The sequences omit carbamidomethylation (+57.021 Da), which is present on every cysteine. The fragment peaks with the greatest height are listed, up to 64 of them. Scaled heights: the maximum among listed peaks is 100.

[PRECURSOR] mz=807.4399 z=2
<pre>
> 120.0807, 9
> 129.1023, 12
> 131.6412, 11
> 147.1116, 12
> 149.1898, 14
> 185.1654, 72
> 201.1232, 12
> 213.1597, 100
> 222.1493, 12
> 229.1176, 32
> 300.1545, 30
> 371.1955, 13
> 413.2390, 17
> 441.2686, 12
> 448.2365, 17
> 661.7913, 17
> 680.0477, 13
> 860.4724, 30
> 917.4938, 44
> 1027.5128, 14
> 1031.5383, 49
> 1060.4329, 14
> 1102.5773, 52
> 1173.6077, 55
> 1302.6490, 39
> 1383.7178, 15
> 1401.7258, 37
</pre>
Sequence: IVVEAANGPTTLEATK
Probability: 0.99
Calculated monoisotopic mass: 1612.8672 Da; Mass error: -1.2 ppm; Intensity explained: 86%; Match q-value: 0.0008
Matched peaks: 129.1023 = y1-H2O | 147.1116 = y1 | 185.1654 = a2 | 201.1232 = internal-VE-CO | 213.1597 = b2 | 229.1176 = internal-VE | 300.1545 = internal-VEA | 371.1955 = internal-VEAA | 413.2390 = internal-PTTL | 441.2686 = b4 | 448.2365 = y4 | 860.4724 = y8 | 917.4938 = y9 | 1031.5383 = y10 | 1102.5773 = y11 | 1173.6077 = y12 | 1302.6490 = y13 | 1383.7178 = y14-H2O | 1401.7258 = y14

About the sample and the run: enzyme=trypsin. Mass spectrometer: Q Exactive HF. Fragmentation method: HCD.